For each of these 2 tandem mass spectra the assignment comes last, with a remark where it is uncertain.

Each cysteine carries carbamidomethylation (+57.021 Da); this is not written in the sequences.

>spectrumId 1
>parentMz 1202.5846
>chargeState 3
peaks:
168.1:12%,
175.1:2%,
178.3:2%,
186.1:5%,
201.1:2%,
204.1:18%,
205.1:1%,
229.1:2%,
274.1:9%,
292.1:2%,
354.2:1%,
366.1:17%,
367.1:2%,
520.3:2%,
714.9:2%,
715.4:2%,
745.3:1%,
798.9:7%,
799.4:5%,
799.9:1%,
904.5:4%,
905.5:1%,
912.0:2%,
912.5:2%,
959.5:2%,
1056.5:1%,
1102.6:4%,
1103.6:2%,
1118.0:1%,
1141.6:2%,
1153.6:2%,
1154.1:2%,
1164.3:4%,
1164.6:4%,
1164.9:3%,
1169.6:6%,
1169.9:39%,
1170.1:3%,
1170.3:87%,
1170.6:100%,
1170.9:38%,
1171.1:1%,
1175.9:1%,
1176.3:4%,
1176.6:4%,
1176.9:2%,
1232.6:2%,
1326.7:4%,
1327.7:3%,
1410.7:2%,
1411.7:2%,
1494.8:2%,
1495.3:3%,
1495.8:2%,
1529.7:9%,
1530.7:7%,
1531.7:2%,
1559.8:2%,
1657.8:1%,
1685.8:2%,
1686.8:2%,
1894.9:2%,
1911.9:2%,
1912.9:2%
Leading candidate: no reliable match

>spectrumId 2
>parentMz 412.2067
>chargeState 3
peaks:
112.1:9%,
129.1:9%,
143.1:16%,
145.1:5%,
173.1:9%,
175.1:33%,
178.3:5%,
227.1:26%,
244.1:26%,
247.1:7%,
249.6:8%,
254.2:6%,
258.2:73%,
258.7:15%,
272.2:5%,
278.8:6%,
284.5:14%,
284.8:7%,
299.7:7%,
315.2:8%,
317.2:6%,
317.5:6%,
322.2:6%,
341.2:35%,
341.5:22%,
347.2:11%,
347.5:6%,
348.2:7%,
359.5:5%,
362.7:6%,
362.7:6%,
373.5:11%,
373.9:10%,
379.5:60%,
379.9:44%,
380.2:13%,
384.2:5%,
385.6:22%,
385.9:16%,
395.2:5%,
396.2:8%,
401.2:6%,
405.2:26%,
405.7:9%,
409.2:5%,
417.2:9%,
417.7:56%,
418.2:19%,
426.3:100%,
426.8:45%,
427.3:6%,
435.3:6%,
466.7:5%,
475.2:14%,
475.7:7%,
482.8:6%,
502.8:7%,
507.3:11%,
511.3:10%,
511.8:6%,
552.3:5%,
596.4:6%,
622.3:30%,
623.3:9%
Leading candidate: unknown

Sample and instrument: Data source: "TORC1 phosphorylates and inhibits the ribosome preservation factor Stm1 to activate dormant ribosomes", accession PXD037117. Species in the dataset: Saccharomyces cerevisiae and Homo sapiens. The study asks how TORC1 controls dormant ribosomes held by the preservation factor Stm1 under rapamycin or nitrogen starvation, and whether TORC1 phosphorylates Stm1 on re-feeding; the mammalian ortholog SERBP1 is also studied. Measured on Orbitrap Fusion Lumos. Fragment masses are of low resolution, good to about 0.5 m/z.